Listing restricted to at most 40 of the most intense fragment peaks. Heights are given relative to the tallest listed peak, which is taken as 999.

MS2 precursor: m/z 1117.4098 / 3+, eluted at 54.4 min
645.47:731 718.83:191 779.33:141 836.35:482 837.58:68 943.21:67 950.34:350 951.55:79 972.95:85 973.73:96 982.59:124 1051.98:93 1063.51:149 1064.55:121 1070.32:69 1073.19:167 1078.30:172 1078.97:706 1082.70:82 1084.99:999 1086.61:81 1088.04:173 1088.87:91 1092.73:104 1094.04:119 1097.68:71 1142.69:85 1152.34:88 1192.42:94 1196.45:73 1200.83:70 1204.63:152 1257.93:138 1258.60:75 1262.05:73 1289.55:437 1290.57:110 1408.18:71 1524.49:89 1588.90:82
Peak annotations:
- 779.33: y6
- 836.35: y7 +G
- 950.34: y8 +N
- 1063.51: y9 +L
- 1192.42: y10 +E
- 1289.55: y11 +P
- 645.47: y11 2+
- 718.83: y12 2+ +F
- 1204.63: y20 2+
- 1262.05: y21 2+ +D
- 943.21: b7
- 1200.83: b19 2+
- 1257.93: b20 2+ +N
- 1524.49: b25 2+
- 1588.90: b26 2+ +E
- 1088.04: y18-H2O 2+
- 982.59: b16-H3PO4 2+
- 1152.34: b19-H3PO4 2+
- 1084.99: prec-H3PO4 3+
- 1064.55: y9 isotope
- 1290.57: y11 isotope
Proposed peptide: WTS(+79.97)DEEDKSS(+79.97)DDDDEFPELNGPFC(+57.02)AER
Estimated confidence: doubtful
Other candidates: WTS(+79.97)DEEDKS(+79.97)SDDDDEFPELNGPFC(+57.02)AER (doubtful); WT(+79.97)SDEEDKSS(+79.97)DDDDEFPELNGPFC(+57.02)AER (doubtful); WT(+79.97)SDEEDKS(+79.97)SDDDDEFPELNGPFC(+57.02)AER (doubtful)
Protein match: Leucine-rich repeat-containing protein 46 (Lrrc46, Q9DAP0)
Residues: 177-203
Organism: Mus musculus
Observed mass: 3349.208 Da

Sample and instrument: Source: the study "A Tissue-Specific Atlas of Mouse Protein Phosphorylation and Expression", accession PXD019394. Biological source: Mus musculus. The sample: run type: fraction series; material: testis; extract: phosphopeptides, SCX-IMAC enrichment; fraction: 4. The protease used was trypsin. Run on LTQ Orbitrap, fragmented with CID. MS2 resolution: low (0.5 m/z tolerance).